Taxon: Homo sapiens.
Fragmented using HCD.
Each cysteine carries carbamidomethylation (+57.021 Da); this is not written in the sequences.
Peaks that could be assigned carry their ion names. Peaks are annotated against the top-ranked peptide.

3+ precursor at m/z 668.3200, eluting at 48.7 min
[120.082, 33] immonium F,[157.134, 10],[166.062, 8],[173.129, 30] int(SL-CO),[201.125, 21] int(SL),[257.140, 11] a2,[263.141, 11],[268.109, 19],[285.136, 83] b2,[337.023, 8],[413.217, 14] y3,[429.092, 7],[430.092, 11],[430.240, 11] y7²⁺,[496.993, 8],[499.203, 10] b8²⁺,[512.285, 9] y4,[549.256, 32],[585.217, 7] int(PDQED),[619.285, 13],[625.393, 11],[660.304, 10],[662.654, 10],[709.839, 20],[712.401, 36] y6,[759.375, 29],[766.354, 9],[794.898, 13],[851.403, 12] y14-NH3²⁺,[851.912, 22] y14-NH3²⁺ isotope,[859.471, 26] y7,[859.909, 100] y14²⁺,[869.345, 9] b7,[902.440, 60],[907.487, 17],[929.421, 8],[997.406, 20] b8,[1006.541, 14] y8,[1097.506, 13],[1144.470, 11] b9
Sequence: FHPDQEDQFFSLVHEK 0.90
Chemical formula: C92H127N23O28
Share of listed intensity explained: 59%
Organism: Homo sapiens
Observed mass: 2001.938 Da
Order taken from the database: F1-H2, P3-D7, S11-L12, H14-K16